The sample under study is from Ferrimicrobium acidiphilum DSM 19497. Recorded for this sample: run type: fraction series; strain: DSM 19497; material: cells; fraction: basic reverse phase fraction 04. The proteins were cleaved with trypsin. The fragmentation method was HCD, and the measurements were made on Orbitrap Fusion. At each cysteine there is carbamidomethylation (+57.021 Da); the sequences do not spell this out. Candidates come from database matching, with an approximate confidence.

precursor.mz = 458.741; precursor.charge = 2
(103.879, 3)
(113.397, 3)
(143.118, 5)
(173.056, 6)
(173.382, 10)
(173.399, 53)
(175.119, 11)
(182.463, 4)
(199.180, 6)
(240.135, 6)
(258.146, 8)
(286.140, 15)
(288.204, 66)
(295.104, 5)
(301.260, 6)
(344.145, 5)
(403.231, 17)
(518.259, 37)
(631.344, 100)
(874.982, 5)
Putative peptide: DGLLDDLR, probability 0.99
Modifications: none
Molecular formula: C38H65N11O15
Theoretical neutral mass: 915.4662 Da
Explained intensity: 72%
From protein: aconitate hydratase (acoA3, A0A0D8FRU2)
Protein positions: 408-415
Organism: Ferrimicrobium acidiphilum
Residues the ladder does not order: D1-G2
Explained peaks: 173.056 [b2] | 175.119 [y1] | 258.146 [a3] | 286.140 [b3] | 288.204 [y2] | 344.145 [LDD internal] | 403.231 [y3] | 518.259 [y4] | 631.344 [y5]